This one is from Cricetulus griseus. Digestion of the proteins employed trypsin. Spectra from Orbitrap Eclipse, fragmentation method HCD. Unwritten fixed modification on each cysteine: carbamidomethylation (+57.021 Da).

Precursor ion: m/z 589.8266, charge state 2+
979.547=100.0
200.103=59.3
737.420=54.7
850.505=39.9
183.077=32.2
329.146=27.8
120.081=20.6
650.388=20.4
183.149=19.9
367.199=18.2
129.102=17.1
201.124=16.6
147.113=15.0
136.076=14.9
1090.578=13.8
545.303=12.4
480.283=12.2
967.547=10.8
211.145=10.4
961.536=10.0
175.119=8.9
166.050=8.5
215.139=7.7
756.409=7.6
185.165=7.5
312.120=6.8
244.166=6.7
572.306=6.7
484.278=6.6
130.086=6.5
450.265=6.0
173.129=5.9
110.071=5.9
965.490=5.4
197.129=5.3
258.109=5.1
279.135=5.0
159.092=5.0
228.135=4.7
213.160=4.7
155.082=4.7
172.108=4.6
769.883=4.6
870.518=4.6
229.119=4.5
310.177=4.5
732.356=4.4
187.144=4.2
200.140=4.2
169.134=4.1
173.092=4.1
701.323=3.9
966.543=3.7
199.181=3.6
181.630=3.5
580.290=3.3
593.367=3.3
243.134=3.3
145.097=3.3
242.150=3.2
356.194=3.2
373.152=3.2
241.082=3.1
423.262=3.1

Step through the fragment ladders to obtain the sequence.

For the precursor at m/z 589.8266 in charge state 2+, the neutral mass is 1177.639 Da.

We read the y series from the C-terminus, starting from water plus a proton (19.018):
y1 147.113: +128.095 = K
y2 310.177: +163.064 = Y
y3 367.199: +57.022 = G
y4 480.283: +113.084 = L/I
y5 593.367: +113.084 = L/I
y6 650.388: +57.021 = G
y7 737.420: +87.032 = S
y8 850.505: +113.085 = L/I
y9 979.547: +129.042 = E
Going from the last y ion to the whole peptide (MH+): 199.10 = a gap (could be A + Q, in either order)

Here is the b series, read from the N-terminus and starting from a proton (1.007):
b2 200.103: +199.096 = a gap (could be A + Q, in either order)
b3 329.146: +129.043 = E

What the steps support is <gap 199.096>ELSGLLGYK; they leave the rest open. Any L could be I.

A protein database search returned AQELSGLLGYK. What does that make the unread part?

Gap 199.096 -> AQ (199.096)
The whole peptide comes to 1177.634 Da, against 1177.639 measured.

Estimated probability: 99%
Labelled peaks:
- 147.113: y1 +K
- 310.177: y2 +Y
- 367.199: y3 +G
- 480.283: y4 +L
- 593.367: y5 +L
- 650.388: y6 +G
- 737.420: y7 +S
- 850.505: y8 +L
- 979.547: y9 +E
- 200.103: b2 +AQ
- 329.146: b3 +E
- 129.102: y1-H2O
- 130.086: y1-NH3
- 961.536: y9-H2O
- 1090.578: y10-NH3
- 545.303: y10-H2O^2
- 183.077: b2-NH3
- 312.120: b3-NH3
- 172.108: a2
- 173.129: LS-CO internal
- 201.124: LS internal
- 215.139: EL-CO internal
- 243.134: EL internal
- 258.109: QE internal
- 136.076: imm(Y)